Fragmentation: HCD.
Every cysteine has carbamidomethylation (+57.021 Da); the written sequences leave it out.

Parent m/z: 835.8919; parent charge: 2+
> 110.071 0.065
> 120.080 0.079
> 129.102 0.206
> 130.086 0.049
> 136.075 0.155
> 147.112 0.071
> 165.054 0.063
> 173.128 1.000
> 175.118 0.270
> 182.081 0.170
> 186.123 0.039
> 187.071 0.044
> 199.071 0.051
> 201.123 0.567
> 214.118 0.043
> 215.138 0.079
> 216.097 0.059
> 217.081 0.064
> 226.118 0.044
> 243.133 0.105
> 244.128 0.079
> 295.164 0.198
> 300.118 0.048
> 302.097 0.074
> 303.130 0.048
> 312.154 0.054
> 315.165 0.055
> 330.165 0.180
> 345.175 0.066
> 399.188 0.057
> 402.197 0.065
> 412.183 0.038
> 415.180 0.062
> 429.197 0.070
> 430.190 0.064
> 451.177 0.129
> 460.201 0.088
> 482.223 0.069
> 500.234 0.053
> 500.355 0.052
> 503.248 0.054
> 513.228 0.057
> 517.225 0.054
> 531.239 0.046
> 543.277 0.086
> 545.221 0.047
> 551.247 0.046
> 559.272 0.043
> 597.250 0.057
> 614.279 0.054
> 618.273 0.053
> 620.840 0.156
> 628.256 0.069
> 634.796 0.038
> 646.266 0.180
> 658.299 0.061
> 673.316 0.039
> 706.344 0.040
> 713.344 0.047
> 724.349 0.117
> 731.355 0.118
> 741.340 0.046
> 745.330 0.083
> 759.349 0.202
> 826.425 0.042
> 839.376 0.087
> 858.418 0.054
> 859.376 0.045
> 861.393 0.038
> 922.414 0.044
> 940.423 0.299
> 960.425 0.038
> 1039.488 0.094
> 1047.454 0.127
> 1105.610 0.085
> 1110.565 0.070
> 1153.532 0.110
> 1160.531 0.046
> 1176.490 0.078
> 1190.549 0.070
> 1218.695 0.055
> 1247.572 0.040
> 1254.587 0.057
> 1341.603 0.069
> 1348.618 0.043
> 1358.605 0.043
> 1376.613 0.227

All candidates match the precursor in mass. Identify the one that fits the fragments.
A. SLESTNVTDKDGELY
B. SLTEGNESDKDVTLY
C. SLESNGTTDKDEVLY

Candidate A, SLESTNVTDKDGELY. b and y ions that find a matching peak: 15 for A, 6 for B and 8 for C.

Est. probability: 99%
Explained peaks: 136.075: Imm-Y, 173.128: a2, 182.081: y1, 186.123: int. NV-CO, 187.071: int. GE, 199.071: int. ES-H2O, 201.123: b2, 214.118: int. NV, 215.138: int. LE-CO, 216.097: int. TN, 217.081: int. ES, 243.133: int. LE, 244.128: int. DK, 295.164: y2, 302.097: int. DGE, 303.130: int. STN, 312.154: b3-H2O, 315.165: int. TNV, 330.165: b3, 345.175: int. TDK, 399.188: b4-H2O, 402.197: int. STNV, 415.180: int. DGEL, 430.190: int. NVTD, 460.201: int. TDKD, 500.234: b5-H2O, 614.279: b6-H2O, 706.344: y6-H2O, 713.344: b7-H2O, 724.349: y6, 731.355: b7, 839.376: y7, 922.414: y8-H2O, 940.423: y8, 1039.488: y9, 1153.532: y10, 1190.549: b11, 1247.572: b12, 1254.587: y11, 1341.603: y12, 1348.618: a13, 1358.605: b13-H2O, 1376.613: b13